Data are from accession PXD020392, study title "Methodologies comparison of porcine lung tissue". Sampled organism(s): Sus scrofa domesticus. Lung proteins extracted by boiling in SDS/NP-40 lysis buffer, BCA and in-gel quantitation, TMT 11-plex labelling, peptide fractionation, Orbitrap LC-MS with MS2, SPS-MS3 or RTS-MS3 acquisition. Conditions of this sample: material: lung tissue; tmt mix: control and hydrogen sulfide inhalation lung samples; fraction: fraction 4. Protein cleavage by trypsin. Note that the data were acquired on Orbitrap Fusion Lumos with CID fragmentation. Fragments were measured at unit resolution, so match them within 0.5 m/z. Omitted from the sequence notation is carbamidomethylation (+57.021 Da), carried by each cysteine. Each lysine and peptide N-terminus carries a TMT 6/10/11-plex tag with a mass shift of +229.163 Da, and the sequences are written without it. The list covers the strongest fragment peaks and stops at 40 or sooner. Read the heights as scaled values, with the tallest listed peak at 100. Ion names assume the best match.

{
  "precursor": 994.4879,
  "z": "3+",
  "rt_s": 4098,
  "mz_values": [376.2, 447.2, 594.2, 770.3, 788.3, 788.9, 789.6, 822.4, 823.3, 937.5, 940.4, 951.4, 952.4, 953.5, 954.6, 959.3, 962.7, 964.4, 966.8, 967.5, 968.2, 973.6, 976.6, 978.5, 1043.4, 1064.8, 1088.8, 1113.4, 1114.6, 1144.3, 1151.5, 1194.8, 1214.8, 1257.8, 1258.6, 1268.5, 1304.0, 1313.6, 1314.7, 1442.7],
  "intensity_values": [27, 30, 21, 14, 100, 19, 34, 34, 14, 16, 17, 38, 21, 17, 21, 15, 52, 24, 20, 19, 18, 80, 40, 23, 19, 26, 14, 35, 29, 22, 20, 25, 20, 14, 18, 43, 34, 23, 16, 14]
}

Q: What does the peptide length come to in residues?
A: Number of residues: 23.

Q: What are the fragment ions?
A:
m/z 376.2: y1 +K
m/z 447.2: y2 +A
m/z 594.2: y3 +M[Oxidation]
m/z 822.4: y5 +DL
m/z 951.4: y6 +E
m/z 1151.5: y8 +SL
m/z 788.3: b5
m/z 1113.4: b8 +PEV
m/z 1313.6: b10 +TV
m/z 1442.7: b11 +E
m/z 959.3: b16^2
m/z 1194.8: b20^2
m/z 1268.5: b21^2 +M[Oxidation]
m/z 1304.0: b22^2 +A
m/z 823.3: y5 isotope
m/z 952.4: y6 isotope
m/z 1114.6: b8 isotope
m/z 1314.7: b10 isotope

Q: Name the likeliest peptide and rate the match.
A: QEDSVPEVTVEDSGESLEDLM[Oxidation]AK, probability 99%

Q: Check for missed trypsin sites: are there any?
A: No, none.

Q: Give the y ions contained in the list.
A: y1, y2, y3, y5, y6 and y8.

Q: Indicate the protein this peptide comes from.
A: Ubiquitin-like modifier-activating enzyme 5 (UBA5, A0A8D1U378), residues 378 to 400; it is shared, with other genes numbering 9.

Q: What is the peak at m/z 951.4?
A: m/z 951.4, ion y6, the last 6 residues (EDLMAK), charge 1+.